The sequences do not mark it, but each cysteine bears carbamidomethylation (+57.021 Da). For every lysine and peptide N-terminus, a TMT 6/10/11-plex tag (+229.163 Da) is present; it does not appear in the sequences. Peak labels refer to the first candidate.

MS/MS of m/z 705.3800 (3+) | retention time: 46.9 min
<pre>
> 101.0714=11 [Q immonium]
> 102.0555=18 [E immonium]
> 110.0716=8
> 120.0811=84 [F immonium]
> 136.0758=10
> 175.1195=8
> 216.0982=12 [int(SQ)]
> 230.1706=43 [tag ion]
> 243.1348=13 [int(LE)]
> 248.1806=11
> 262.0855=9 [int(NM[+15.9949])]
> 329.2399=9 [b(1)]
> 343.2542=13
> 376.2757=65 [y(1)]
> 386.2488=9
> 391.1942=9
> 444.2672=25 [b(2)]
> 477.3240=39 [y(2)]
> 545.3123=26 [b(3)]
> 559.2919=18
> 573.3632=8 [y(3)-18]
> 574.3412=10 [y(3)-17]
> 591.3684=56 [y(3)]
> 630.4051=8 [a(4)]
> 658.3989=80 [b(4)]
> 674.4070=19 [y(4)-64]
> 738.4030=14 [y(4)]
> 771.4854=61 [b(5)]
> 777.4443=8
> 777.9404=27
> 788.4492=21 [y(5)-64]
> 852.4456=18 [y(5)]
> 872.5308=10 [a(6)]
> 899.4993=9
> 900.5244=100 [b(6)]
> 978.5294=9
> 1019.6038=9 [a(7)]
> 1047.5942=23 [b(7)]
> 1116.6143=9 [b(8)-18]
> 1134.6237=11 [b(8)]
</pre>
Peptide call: VDTILEFSQNM[+15.9949]NTK
Reliability: near certain
Alternatives: none in contention
Mods: oxidation on M11
Intensity explained: 85%
Order not shown by the fragments: none

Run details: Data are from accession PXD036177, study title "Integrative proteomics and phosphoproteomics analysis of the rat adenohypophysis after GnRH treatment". Taxon: Rattus norvegicus. Conditions of this sample: material: adenohypophysis; multiplexed conditions: negative control and GnRH (gonadorelin) treated. The digesting enzyme was trypsin. The instrument in this experiment was Q Exactive HF; ions were fragmented by HCD.